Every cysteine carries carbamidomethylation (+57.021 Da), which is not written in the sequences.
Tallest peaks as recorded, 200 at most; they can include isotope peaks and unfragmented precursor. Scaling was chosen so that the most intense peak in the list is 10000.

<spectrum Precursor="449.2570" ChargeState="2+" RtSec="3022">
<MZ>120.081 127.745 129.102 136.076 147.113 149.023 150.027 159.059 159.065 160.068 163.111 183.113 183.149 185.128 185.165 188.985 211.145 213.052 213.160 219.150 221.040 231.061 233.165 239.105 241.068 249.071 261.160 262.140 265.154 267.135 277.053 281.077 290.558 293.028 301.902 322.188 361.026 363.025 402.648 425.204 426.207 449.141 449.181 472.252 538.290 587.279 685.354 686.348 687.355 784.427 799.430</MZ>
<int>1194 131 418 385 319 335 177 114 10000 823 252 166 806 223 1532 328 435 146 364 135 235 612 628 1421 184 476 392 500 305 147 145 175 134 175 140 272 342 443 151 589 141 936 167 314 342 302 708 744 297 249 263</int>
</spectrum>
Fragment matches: 147.113 = y1 +K | 262.140 = y2 +D | 425.204 = y3 +Y | 538.290 = y4 +L | 685.354 = y5 +F | 784.427 = y6 +V | 213.160 = b2 +LV | 129.102 = y1-H2O | 185.165 = a2 | 120.081 = immonium F | 136.076 = immonium Y | 426.207 = y3 M+1
Peptide: LVFLYDK
Estimated probability: 95%
Modified residues: none; Molecular formula: C45H68N8O11; Calculated mass: 896.5008 Da; Intensity explained: 22%; Backbone bonds with an ion: 6 of 6; Order taken from the database: none

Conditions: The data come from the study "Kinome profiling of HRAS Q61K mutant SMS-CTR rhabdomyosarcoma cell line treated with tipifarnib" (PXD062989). Sample species: Homo sapiens. Conditions of this sample: strain: SMS-CTR; material: rhabdomyosarcoma cell line; genotype: HRAS Q61K mutant; extract: multiplexed kinase inhibitor bead enrichment. Peptides were generated by digestion with trypsin. Spectra were acquired by HCD fragmentation; the instrument was Q Exactive HF.